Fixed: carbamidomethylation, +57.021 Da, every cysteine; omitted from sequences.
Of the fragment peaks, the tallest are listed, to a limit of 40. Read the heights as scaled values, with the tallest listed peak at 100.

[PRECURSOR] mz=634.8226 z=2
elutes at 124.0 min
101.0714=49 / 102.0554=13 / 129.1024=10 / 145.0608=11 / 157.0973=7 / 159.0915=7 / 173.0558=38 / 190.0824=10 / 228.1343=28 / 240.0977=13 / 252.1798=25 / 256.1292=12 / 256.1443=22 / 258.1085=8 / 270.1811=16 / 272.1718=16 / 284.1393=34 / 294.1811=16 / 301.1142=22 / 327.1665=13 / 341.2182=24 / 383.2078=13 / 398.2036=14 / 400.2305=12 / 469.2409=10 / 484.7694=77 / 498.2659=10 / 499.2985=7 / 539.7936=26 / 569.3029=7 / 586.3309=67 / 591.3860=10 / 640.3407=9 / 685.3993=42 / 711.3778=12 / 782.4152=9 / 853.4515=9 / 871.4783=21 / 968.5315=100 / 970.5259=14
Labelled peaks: 272.1718 = y2; 400.2305 = y3; 499.2985 = y4; 586.3309 = y5; 685.3993 = y6; 871.4783 = y7; 968.5315 = y8; 484.7694 = y8 2+; 173.0558 = b1; 301.1142 = b2; 383.2078 = y3-NH3; 569.3029 = y5-NH3; 539.7936 = y9-H2O 2+; 145.0608 = a1; 228.1343 = VQ internal; 256.1443 = PW-CO internal; 284.1393 = PW internal; 101.0714 = Imm-Q; 102.0554 = Imm-E; 159.0915 = Imm-W
Candidate: (+43.01)-EQPWVSVQPR, 0.99
PTMs: carbamylation on the N-terminus
Elemental formula: C56H85N17O17
Calculated monoisotopic mass: 1267.6309 Da
Mass error: -0.2 ppm
Share of listed intensity explained: 71%
From protein: Cytoplasmic dynein 1 heavy chain 1 (DYNC1H1, Q14204)
Location: 1348-1357
Organism: Homo sapiens
Order not fixed by the main ion series: P9-R10

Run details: The sample was prepared from Homo sapiens. The sample: material: cells; strain: 143B.TK- and its rho0 derivative (mixed); method: SILAC labelling, Q Exactive; silac mix: rho0 cells versus parental 143B.TK- cells. Digestion of the proteins employed trypsin. The peptide ions were fragmented by HCD.